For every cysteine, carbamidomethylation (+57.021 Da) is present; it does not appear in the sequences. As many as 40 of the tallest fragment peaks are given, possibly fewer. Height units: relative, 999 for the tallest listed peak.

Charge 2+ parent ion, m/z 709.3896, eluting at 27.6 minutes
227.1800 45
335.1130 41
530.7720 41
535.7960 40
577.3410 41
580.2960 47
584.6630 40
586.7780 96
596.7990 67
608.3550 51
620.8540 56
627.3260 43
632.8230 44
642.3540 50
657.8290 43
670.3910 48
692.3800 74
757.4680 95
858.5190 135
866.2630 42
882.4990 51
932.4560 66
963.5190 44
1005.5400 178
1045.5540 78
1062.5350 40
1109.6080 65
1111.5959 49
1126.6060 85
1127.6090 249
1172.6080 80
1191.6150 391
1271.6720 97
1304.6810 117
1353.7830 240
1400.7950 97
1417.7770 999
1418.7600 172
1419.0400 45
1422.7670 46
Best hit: LIGEM[Oxidation]TGGRIQVK
Certainty: 0.99
Not ruled out: nothing close
Precursor mass error: -7.9 ppm
Bonds covered: 7 of 12
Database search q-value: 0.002
Order taken from the database: G3-E4, G7-Q11
Annotation: b12-H2O²⁺ = 627.3260, y7 = 757.4680, y8 = 858.5190, y9 = 1005.5400, y11-CH4SO = 1127.6090, b11 = 1172.6080, y11 = 1191.6150, b12 = 1271.6720, y12 = 1304.6810, precursor = 1417.7770

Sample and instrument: Enzyme: trypsin. The experiment used timsTOF Pro as its mass spectrometer.